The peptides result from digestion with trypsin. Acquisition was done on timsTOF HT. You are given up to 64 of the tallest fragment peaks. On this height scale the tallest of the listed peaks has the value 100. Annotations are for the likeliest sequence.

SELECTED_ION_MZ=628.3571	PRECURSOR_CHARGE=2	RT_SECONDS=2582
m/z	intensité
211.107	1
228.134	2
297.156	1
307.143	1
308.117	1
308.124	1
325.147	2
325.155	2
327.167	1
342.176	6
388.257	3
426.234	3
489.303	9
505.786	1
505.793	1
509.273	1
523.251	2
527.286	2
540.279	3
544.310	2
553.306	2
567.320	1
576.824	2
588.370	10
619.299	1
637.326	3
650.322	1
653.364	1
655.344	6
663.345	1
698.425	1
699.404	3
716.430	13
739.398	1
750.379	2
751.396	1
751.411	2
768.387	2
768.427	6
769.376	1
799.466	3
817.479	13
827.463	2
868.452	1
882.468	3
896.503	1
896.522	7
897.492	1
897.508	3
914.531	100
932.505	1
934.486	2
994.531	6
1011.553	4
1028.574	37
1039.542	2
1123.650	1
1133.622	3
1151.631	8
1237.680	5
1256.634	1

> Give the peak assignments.
388.257 y3 +QIK
489.303 y4 +T
588.370 y5 +V
716.430 y6 +Q
817.479 y7 +T
914.531 y8 +P
1028.574 y9 +N
228.134 b2 +NL
342.176 b3 +N
540.279 b5 +PT
868.452 b8 +QVT
698.425 y6-H2O
699.404 y6-NH3
799.466 y7-H2O
896.522 y8-H2O
897.508 y8-NH3
1011.553 y9-NH3
505.786 y9-H2O++
1123.650 y10-H2O
211.107 b2-NH3
325.147 b3-NH3
523.251 b5-NH3
650.322 b6-H2O
750.379 b7-NH3
327.167 int(PTQ)
426.234 int(LNPT)
527.286 int(PTQVT)
655.344 int(PTQVTQ)

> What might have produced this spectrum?
NLNPTQVTQIK (0.99)

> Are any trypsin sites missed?
None present.

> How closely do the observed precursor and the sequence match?
Calculated m/z: 628.3539; error: +5.1 ppm.